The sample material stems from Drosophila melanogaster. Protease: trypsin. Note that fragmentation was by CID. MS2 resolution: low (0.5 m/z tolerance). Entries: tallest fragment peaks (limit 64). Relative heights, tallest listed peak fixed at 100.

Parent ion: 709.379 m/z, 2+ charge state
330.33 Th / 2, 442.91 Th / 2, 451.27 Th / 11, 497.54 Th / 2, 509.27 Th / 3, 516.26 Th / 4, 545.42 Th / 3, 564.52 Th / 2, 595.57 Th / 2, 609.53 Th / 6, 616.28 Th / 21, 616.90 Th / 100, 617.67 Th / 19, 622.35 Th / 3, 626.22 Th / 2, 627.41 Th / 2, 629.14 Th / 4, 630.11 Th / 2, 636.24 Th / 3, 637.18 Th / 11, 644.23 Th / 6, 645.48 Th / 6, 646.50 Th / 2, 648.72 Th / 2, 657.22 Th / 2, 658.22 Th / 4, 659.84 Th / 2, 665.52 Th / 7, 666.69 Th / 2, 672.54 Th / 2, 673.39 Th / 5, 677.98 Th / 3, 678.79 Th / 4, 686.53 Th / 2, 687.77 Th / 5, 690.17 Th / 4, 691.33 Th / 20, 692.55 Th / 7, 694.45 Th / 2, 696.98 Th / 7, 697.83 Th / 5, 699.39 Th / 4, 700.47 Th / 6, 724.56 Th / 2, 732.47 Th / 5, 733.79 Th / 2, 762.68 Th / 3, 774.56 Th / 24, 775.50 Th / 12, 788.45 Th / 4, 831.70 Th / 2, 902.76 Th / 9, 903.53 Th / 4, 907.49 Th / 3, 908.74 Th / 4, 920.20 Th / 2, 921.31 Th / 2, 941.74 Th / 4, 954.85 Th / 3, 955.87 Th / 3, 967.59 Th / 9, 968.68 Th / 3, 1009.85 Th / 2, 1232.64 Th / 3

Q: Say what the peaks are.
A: 330.33: b(3), 451.27: y(3), 516.26: b(4), 564.52: y(4), 616.28: a(5), 626.22: b(5)-H2O, 627.41: b(5)-NH3, 644.23: b(5), 774.56: y(6), 775.50: y(6) 13C, 902.76: y(7), 967.59: b(8), 968.68: b(8) 13C

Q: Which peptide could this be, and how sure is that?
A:
  AEEWQPLILYR (confidence 99%)

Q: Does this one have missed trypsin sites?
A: No.

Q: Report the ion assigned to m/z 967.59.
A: The peak at m/z 967.59 is the ion b(8), which here means the first 8 residues (AEEWQPLI), charge 1+.

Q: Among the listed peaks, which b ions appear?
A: b3, b4, b5 and b8.